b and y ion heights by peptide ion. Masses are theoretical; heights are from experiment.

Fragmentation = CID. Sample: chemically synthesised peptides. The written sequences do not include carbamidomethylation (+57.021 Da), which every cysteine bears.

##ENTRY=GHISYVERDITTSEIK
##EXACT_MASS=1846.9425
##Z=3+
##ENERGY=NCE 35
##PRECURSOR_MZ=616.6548
195.088 (rel. 0.100) b2
260.197 (rel. 0.070) y2
308.172 (rel. 0.090) b3
395.204 (rel. 0.010) b4
529.257 (rel. 0.040) b9^2+
531.793 (rel. 0.040) y9^2+
558.267 (rel. 0.010) b5
577.319 (rel. 0.010) y5
585.799 (rel. 0.040) b10^2+
596.314 (rel. 0.030) y10^2+
636.323 (rel. 0.030) b11^2+
645.849 (rel. 0.040) y11^2+
678.367 (rel. 0.050) y6
686.846 (rel. 0.020) b12^2+
727.380 (rel. 0.100) y12^2+
730.362 (rel. 0.030) b13^2+
770.896 (rel. 0.770) y13^2+
786.378 (rel. 0.190) b7
791.451 (rel. 0.020) y7
794.884 (rel. 0.150) b14^2+
827.438 (rel. 1.000) y14^2+
851.426 (rel. 0.030) b15^2+
1170.590 (rel. 0.010) b10
//

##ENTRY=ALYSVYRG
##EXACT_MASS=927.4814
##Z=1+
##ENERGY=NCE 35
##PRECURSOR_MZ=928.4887
348.192 (rel. 0.090) b3
395.204 (rel. 0.090) y3
435.224 (rel. 0.120) b4
494.272 (rel. 0.110) y4
534.292 (rel. 0.110) b5
581.304 (rel. 0.150) y5
697.356 (rel. 0.080) b6
744.367 (rel. 0.100) y6
853.457 (rel. 1.000) b7
857.452 (rel. 0.040) y7
//

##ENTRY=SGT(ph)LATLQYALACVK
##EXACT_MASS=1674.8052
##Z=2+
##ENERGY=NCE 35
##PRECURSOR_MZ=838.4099
246.181 (rel. 0.020) y2
326.075 (rel. 0.100) b3
406.212 (rel. 0.270) y3
412.720 (rel. 0.410) y7^2+
439.159 (rel. 0.040) b4
476.750 (rel. 0.070) y8^2+
477.249 (rel. 0.450) y4
510.196 (rel. 0.150) b5
533.292 (rel. 0.030) y9^2+
583.816 (rel. 0.110) y10^2+
590.333 (rel. 0.340) y5
611.244 (rel. 0.280) b6
619.334 (rel. 0.070) y11^2+
661.370 (rel. 0.340) y6
675.876 (rel. 0.420) y12^2+
724.328 (rel. 0.690) b7
766.383 (rel. 0.170) y13^2+
824.433 (rel. 0.470) y7
852.386 (rel. 0.050) b8
952.492 (rel. 0.830) y8
1015.450 (rel. 0.060) b9
1065.576 (rel. 0.430) y9
1086.487 (rel. 0.740) b10
1166.624 (rel. 1.000) y10
1199.571 (rel. 0.100) b11
1237.661 (rel. 0.370) y11
1270.608 (rel. 0.080) b12
1350.745 (rel. 0.070) y12
1430.639 (rel. 0.050) b13
1529.707 (rel. 0.190) b14
1531.759 (rel. 0.020) y13
//

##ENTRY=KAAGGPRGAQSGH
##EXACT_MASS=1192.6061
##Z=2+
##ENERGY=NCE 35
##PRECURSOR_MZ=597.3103
213.098 (rel. 0.070) y2
271.176 (rel. 0.030) b3
278.627 (rel. 0.030) y6^2+
300.130 (rel. 0.110) y3
328.198 (rel. 0.010) b4
385.219 (rel. 0.030) b5
428.189 (rel. 0.020) y4
433.715 (rel. 0.020) y9^2+
447.749 (rel. 0.040) b10^2+
462.226 (rel. 0.060) y10^2+
482.272 (rel. 0.020) b6
491.265 (rel. 0.050) b11^2+
497.744 (rel. 0.730) y11^2+
499.226 (rel. 0.040) y5
519.776 (rel. 0.130) b12^2+
533.263 (rel. 1.000) y12^2+
556.247 (rel. 0.080) y6
638.373 (rel. 0.070) b7
695.395 (rel. 0.050) b8
712.349 (rel. 0.010) y7
766.432 (rel. 0.120) b9
809.401 (rel. 0.110) y8
866.423 (rel. 0.110) y9
894.490 (rel. 0.270) b10
923.444 (rel. 0.200) y10
981.522 (rel. 0.080) b11
994.481 (rel. 0.200) y11
1038.544 (rel. 0.630) b12
1065.518 (rel. 0.150) y12
//

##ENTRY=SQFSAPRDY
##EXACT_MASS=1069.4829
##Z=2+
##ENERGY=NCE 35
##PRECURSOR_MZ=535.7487
182.081 (rel. 0.040) y1
216.098 (rel. 0.500) b2
297.108 (rel. 0.020) y2
363.166 (rel. 0.230) b3
428.203 (rel. 0.050) y7^2+
445.212 (rel. 0.050) b8^2+
450.198 (rel. 0.090) b4
453.209 (rel. 0.020) y3
492.233 (rel. 0.010) y8^2+
521.235 (rel. 0.190) b5
550.262 (rel. 0.730) y4
621.299 (rel. 0.250) y5
708.331 (rel. 0.580) y6
774.389 (rel. 0.030) b7
855.400 (rel. 1.000) y7
889.416 (rel. 0.030) b8
//

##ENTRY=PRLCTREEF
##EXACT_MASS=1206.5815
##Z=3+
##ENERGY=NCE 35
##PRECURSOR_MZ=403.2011
166.086 (rel. 0.150) y1
254.161 (rel. 0.020) b2
264.142 (rel. 0.020) b4^2+
367.245 (rel. 0.110) b3
392.716 (rel. 0.030) b6^2+
457.237 (rel. 0.050) b7^2+
477.721 (rel. 0.020) y7^2+
521.759 (rel. 1.000) b8^2+
555.772 (rel. 0.020) y8^2+
580.273 (rel. 0.030) y4
681.320 (rel. 0.010) y5
//

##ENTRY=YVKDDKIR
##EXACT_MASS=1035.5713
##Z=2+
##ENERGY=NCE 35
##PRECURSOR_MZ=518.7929
175.119 (rel. 0.147) y1
263.139 (rel. 0.103) b2
266.166 (rel. 0.088) y4^2+
288.203 (rel. 0.044) y2
323.680 (rel. 0.029) y5^2+
387.727 (rel. 1.000) y6^2+
391.234 (rel. 0.015) b3
416.298 (rel. 0.294) y3
437.261 (rel. 0.221) y7^2+
506.261 (rel. 0.074) b4
531.325 (rel. 0.235) y4
621.288 (rel. 0.147) b5
646.352 (rel. 0.632) y5
749.383 (rel. 0.015) b6
774.447 (rel. 0.779) y6
862.467 (rel. 0.059) b7
873.515 (rel. 0.029) y7
//

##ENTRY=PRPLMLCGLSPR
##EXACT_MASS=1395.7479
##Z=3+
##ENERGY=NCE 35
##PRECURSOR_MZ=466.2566
254.161 (rel. 0.103) b2
272.172 (rel. 0.103) y2
298.173 (rel. 0.069) b5^2+
345.174 (rel. 0.483) y6^2+
354.715 (rel. 0.379) b6^2+
359.204 (rel. 0.483) y3
401.716 (rel. 0.276) y7^2+
434.730 (rel. 0.931) b7^2+
472.288 (rel. 0.138) y4
519.783 (rel. 0.379) b9^2+
529.309 (rel. 1.000) y5
563.299 (rel. 0.103) b10^2+
572.304 (rel. 0.138) y10^2+
595.338 (rel. 0.414) b5
650.355 (rel. 0.034) y11^2+
689.340 (rel. 0.448) y6
708.423 (rel. 0.310) b6
802.424 (rel. 0.069) y7
925.475 (rel. 0.034) b8
//

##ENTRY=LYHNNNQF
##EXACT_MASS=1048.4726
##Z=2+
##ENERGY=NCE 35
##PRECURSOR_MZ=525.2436
166.086 (rel. 0.090) y1
277.155 (rel. 0.070) b2
294.145 (rel. 0.060) y2
378.675 (rel. 0.130) b6^2+
387.170 (rel. 0.180) y6^2+
408.188 (rel. 0.030) y3
414.214 (rel. 0.050) b3
442.704 (rel. 1.000) b7^2+
468.702 (rel. 0.010) y7^2+
636.274 (rel. 0.040) y5
642.299 (rel. 0.060) b5
756.342 (rel. 0.140) b6
773.333 (rel. 0.040) y6
884.401 (rel. 0.270) b7
//

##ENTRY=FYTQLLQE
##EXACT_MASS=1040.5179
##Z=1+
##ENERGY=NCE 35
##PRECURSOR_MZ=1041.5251
389.203 (rel. 0.020) y3
412.187 (rel. 0.020) b3
502.287 (rel. 0.070) y4
540.245 (rel. 0.060) b4
630.346 (rel. 0.060) y5
653.329 (rel. 0.430) b5
731.393 (rel. 0.300) y6
766.413 (rel. 1.000) b6
894.472 (rel. 0.810) b7
//

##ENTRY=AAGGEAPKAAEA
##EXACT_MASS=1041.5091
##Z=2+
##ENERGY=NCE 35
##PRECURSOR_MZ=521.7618
200.103 (rel. 0.030) b3
219.098 (rel. 0.020) y2
257.124 (rel. 0.020) b4
329.182 (rel. 0.020) y7^2+
386.167 (rel. 0.110) b5
412.717 (rel. 0.040) b10^2+
422.214 (rel. 0.010) y9^2+
457.204 (rel. 0.380) b6
477.238 (rel. 1.000) b11^2+
486.243 (rel. 0.050) y11^2+
489.267 (rel. 0.040) y5
554.257 (rel. 0.020) b7
586.320 (rel. 0.380) y6
657.357 (rel. 0.270) y7
682.352 (rel. 0.020) b8
753.389 (rel. 0.030) b9
786.399 (rel. 0.060) y8
824.426 (rel. 0.160) b10
843.421 (rel. 0.090) y9
953.469 (rel. 0.040) b11
//

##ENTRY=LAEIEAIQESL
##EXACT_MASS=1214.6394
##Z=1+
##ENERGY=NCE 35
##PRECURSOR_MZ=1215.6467
427.255 (rel. 0.040) b4
476.235 (rel. 0.030) y4
556.298 (rel. 0.050) b5
627.335 (rel. 0.330) b6
660.356 (rel. 0.050) y6
740.419 (rel. 0.580) b7
789.399 (rel. 0.050) y7
868.477 (rel. 0.340) b8
902.483 (rel. 0.040) y8
997.520 (rel. 1.000) b9
1031.526 (rel. 0.030) y9
1084.552 (rel. 0.770) b10
1102.563 (rel. 0.010) y10
//

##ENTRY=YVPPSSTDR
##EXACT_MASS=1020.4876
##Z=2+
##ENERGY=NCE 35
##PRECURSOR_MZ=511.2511
263.139 (rel. 0.040) b2
380.185 (rel. 1.000) y7^2+
662.310 (rel. 0.010) y6
759.363 (rel. 0.140) y7
//

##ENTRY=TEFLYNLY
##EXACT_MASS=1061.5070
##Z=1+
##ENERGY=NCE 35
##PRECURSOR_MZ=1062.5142
378.166 (rel. 0.030) b3
491.250 (rel. 0.060) b4
572.271 (rel. 0.070) y4
654.313 (rel. 0.130) b5
685.356 (rel. 0.040) y5
768.356 (rel. 0.240) b6
832.424 (rel. 0.090) y6
881.440 (rel. 1.000) b7
//